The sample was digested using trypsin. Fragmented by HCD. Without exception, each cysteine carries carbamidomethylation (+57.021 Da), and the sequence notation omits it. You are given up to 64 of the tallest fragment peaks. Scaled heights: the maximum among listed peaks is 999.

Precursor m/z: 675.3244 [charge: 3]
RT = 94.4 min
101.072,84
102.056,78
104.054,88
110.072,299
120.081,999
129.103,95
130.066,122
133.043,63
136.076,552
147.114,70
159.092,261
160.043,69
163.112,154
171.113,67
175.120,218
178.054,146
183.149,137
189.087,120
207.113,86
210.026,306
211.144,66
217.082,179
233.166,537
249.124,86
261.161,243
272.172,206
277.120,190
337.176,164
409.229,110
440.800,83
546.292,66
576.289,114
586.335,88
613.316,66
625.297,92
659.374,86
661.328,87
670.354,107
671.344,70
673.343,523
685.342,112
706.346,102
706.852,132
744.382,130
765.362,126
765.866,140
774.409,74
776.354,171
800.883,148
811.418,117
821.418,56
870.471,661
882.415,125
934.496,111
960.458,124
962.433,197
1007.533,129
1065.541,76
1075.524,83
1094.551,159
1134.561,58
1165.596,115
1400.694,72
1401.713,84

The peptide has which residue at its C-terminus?
R (arginine).

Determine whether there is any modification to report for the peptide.
Negative.

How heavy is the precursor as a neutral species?
The m/z less the proton mass (1.00728), all multiplied by 3, is 2022.951 Da.

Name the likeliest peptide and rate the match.
1. FLYACGFASHPNEELLR [90%]

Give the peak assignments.
175.120 = y1, 659.374 = y5, 870.471 = y7, 1007.533 = y8, 1165.596 = y10, 685.342 = y12++, 765.362 = y13++, 800.883 = y14++, 882.415 = y15++, 261.161 = b2, 233.166 = a2, 102.056 = immonium E, 110.072 = immonium H, 120.081 = immonium F, 133.043 = immonium C(cam), 136.076 = immonium Y, 765.866 = y13++ isotope
Further peaks fit a co-eluting peptide: FEIWDTAGQER (2+), giving 277.120 = b2, 661.328 = y6, 776.354 = y7, 962.433 = y8, 1075.524 = y9